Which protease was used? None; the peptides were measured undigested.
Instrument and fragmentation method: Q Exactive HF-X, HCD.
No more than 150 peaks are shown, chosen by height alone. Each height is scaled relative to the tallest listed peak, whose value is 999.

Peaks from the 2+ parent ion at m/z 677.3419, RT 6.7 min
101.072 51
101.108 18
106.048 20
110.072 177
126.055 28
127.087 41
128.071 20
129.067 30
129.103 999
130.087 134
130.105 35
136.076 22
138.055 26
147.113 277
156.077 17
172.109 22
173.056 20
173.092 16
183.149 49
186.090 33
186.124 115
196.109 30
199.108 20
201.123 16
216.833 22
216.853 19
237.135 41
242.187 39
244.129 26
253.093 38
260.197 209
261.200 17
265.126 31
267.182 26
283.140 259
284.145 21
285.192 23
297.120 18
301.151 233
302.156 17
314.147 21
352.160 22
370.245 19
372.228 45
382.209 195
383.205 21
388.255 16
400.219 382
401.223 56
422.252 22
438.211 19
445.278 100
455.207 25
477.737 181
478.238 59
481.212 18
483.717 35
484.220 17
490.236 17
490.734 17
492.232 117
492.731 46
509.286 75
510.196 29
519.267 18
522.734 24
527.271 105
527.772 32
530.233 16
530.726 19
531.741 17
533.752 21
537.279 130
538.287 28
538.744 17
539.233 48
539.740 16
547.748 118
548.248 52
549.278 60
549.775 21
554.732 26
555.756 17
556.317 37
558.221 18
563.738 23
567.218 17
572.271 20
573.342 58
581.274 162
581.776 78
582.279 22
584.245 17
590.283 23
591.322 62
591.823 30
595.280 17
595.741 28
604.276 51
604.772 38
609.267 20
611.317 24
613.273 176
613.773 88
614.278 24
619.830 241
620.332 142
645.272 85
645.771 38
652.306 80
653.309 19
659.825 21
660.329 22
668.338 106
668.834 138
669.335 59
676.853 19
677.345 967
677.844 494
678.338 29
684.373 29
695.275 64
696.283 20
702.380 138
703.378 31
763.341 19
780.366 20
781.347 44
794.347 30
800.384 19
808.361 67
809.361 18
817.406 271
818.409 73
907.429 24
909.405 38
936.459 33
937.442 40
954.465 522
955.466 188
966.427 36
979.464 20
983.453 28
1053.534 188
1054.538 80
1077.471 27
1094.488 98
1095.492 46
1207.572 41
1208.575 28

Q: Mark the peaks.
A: y1-H2O = 129.103; precursor^2 = 677.345; y8 = 954.465; precursor^2 isotope = 677.844; b4 = 400.219; y1 = 147.113; y7 = 817.406; b3-H2O = 283.140; y11^2 = 619.830; b3 = 301.151; y2 = 260.197; b4-H2O = 382.209; y8 isotope = 955.466; y9 = 1053.534; y8^2 = 477.737; immonium H = 110.072; y11^2 isotope = 620.332; y6 = 702.380; precursor-NH3^2 = 668.834; y1-NH3 = 130.087; b5 = 537.279; b10^2 = 547.748; int(GK) = 186.124; precursor-H2O^2 = 668.338; y9^2 = 527.271; y4 = 445.278; b10 = 1094.488; b6 = 652.306; y9 isotope = 1054.538; a5 = 509.286; y7 isotope = 818.409; y10^2 = 591.322; precursor-NH3^2 isotope = 669.335; y8^2 isotope = 478.238; y5 = 573.342; b4 isotope = 401.223; b10^2 isotope = 548.248; immonium Q = 101.072; b10-NH3^2 = 539.233; b10 isotope = 1095.492; a4 = 372.228; b7 = 781.347; int(VH) = 237.135; b11 = 1207.572; y8-NH3 = 937.442; y2-H2O = 242.187; int(HD) = 253.093; b8 = 909.405; b9 = 966.427; b9^2 = 483.717; y1-H2O isotope = 130.105; y8-H2O = 936.459; y9^2 isotope = 527.772; y6 isotope = 703.378; y10^2 isotope = 591.823; y6-H2O = 684.373; int(HDEQ) = 510.196; b11 isotope = 1208.575; b5 isotope = 538.287; b10-NH3 = 1077.471; b8^2 = 455.207; y11-NH3^2 = 611.317; int(GKV) = 285.192; int(VHD) = 352.160; int(GKVH) = 422.252; int(QGQ) = 314.147; b3-H2O isotope = 284.145; b2 = 173.056; b7-H2O = 763.341; y7-NH3 = 800.384; y3-H2O = 370.245; b6 isotope = 653.309; immonium K = 101.108; b5-H2O = 519.267; b3 isotope = 302.156; y2 isotope = 261.200; b11-H2O^2 = 595.280; b10-H2O^2 = 538.744; b9^2 isotope = 484.220; y3 = 388.255; b10-NH3^2 isotope = 539.740

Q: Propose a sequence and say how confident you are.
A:
  DGKVHDEQGQLK, 99%